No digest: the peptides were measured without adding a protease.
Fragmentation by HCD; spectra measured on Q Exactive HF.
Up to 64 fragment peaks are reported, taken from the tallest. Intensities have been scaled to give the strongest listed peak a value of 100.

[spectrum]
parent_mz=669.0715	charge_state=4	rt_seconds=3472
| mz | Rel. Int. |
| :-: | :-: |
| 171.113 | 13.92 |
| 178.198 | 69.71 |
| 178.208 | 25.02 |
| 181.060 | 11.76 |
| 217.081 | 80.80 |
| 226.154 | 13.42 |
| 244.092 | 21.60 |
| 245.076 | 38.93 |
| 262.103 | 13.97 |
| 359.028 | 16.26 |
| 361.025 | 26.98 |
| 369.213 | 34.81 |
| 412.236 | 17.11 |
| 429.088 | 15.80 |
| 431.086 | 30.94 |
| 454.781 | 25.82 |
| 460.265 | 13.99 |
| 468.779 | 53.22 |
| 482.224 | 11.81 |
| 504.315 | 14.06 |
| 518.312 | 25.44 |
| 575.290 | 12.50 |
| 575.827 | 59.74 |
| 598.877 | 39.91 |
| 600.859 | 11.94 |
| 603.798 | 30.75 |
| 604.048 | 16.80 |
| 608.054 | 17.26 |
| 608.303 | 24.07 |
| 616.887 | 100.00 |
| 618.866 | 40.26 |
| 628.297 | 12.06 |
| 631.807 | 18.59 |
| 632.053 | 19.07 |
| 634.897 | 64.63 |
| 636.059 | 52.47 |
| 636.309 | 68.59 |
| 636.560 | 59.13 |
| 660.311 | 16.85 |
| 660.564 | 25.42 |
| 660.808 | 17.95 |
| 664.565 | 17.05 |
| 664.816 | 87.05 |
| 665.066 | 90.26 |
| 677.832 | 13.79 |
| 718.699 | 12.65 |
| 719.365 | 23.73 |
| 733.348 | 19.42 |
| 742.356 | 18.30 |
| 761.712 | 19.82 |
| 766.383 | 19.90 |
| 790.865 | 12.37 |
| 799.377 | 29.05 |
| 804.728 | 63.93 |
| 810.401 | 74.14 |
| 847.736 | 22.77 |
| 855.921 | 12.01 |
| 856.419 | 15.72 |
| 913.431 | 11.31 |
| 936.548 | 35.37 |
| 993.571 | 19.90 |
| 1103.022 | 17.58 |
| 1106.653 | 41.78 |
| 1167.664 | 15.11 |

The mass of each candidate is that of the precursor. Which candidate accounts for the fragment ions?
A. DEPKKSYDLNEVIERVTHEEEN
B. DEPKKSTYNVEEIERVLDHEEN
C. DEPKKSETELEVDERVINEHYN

A - DEPKKSYDLNEVIERVTHEEEN. b and y ions with a match: 16 for A, 6 for B and 3 for C.

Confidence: 99%
Ion assignments: prec-NH3 4+ M+1 665.066, prec-NH3 4+ 664.816, a2 217.081, y20 3+ 810.401, b20 3+ 804.728, b2 245.076, y13 2+ 799.377, y20 4+ M+1 608.303, b21 3+ 847.736, y2-H2O 244.092, b13 2+ 766.383, b19 3+ 761.712, y12-H2O 2+ 733.348, y12 2+ 742.356, b11 2+ M+1 660.808, y20 4+ 608.054, prec-H2O 4+ 664.565, b11 2+ 660.311, y14 2+ M+1 856.419, y2 262.103, y11 2+ 677.832, b18 3+ 718.699, y13-NH3 2+ 790.865, y10 2+ 628.297, y14 2+ 855.921, b8 2+ 482.224, y15 2+ 913.431